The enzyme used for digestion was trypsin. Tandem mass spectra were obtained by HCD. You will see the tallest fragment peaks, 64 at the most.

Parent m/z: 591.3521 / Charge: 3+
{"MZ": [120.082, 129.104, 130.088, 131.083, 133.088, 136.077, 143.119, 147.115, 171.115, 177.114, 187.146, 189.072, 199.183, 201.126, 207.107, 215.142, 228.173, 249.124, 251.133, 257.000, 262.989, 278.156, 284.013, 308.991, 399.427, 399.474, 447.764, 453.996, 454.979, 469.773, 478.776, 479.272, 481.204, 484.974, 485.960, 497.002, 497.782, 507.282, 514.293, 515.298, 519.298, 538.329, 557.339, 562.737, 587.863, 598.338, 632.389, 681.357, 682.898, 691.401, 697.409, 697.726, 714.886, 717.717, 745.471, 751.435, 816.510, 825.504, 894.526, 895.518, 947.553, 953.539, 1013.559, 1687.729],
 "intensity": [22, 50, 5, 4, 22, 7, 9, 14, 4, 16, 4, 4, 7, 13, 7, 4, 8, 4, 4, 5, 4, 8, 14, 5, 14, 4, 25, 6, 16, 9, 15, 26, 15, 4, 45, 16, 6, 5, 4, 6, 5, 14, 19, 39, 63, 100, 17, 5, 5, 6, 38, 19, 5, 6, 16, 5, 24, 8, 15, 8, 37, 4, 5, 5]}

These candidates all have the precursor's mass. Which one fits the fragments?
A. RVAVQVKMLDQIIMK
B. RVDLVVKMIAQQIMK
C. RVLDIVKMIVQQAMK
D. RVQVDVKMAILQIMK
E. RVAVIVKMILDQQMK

Candidate D. How many b and y ions match? 4 for A, 4 for B, 2 for C, 14 for D and 2 for E.

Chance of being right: 99%
Ions assigned: b5+ at 598.34, y10++ at 587.86, y1-H2O+ at 129.10, b6+ at 697.41, y8+ at 947.55, y7+ at 816.51, b2-NH3++ at 120.08, y5+ at 632.39, y6+ at 745.47, b8++ at 478.78, y1+ at 147.12, y9++ at 538.33, b8-H2O++ at 469.77, y2+ at 278.16, b7+ at 825.50, internal-VK at 228.17, y4+ at 519.30, b12-NH3++ at 682.90, y1-NH3+ at 130.09, b9++ at 514.29